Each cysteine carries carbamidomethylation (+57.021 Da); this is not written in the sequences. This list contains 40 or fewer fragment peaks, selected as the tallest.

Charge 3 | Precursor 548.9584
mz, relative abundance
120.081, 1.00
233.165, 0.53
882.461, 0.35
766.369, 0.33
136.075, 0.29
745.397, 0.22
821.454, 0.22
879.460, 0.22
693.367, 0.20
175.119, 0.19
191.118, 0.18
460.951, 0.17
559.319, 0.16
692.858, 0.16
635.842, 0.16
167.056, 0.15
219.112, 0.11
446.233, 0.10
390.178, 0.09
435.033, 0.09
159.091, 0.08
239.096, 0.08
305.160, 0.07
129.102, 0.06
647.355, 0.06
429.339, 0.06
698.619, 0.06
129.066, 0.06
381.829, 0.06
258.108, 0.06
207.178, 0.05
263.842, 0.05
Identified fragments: [(120.08, "F immonium"), (233.17, "a2"), (882.46, "y7"), (745.40, "y6"), (175.12, "y1"), (559.32, "y5"), (692.86, "y13^2+"), (635.84, "b12^2+"), (446.23, "y4"), (159.09, "W immonium"), (129.07, "GA internal")]
Candidate peptides:
- FIGGFGAIHWLAAER (0.99)
Mods: none
Monoisotopic mass: 1643.8572 Da
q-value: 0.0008
Precursor neutral mass: 1643.853 Da
Residues whose order the peaks leave open: F1-I2, G3-I8, A13-E14

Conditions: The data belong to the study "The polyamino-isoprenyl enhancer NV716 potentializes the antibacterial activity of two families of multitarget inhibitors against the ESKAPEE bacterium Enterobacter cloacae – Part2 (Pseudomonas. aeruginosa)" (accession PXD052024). Sample origin: Pseudomonas aeruginosa BWHPSA046. Sample details: strain: PAO1; material: total cell lysate; extract: streptavidin enrichment of desthiobiotin-clicked proteins. The proteins had been digested by trypsin. The experiment used Q Exactive Plus as its mass spectrometer. These are deconvoluted peaks, so an ion of higher charge, the precursor included, can appear at its 1+ m/z.